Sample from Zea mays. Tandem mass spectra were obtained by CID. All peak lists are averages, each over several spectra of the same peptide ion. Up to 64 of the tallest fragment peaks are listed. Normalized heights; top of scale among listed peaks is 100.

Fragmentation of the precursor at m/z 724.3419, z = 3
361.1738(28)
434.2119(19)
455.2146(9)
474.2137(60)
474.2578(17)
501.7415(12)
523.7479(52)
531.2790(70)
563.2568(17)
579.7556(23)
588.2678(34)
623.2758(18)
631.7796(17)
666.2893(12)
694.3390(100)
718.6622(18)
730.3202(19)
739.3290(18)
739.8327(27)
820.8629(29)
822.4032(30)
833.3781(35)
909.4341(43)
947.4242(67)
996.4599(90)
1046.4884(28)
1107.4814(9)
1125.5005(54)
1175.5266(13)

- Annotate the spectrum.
  361.1738: y3 +EGR
474.2578: y4 +L
694.3390: y6 +YG
822.4032: y7 +Q
909.4341: y8 +S
455.2146: y8 2+
996.4599: y9 +S
1125.5005: y10 +E
563.2568: y10 2+
434.2119: b3 +NYR
833.3781: b7
947.4242: b8 +N
474.2137: b8 2+
1046.4884: b9 +V
523.7479: b9 2+
1175.5266: b10 +E
588.2678: b10 2+
631.7796: b11 2+ +S
739.3290: b13 2+ +SQ
820.8629: b14 2+ +Y
1107.4814: y10-H2O
579.7556: b10-NH3 2+
623.2758: b11-NH3 2+
666.2893: b12-H2O 2+
730.3202: b13-H2O 2+
718.6622: parent-NH3 3+
739.8327: b13 2+ isotope

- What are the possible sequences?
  {"NYRPTSNNVESSQYGLEGR": "99%"}

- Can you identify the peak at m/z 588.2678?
  m/z 588.2678 = b10 2+; the first 10 residues (NYRPTSNNVE), charge 2+.

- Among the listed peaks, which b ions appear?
  b3, b7, b8, b9, b10, b11, b13 and b14.

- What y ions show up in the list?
  y3, y4, y6, y7, y8, y9 and y10.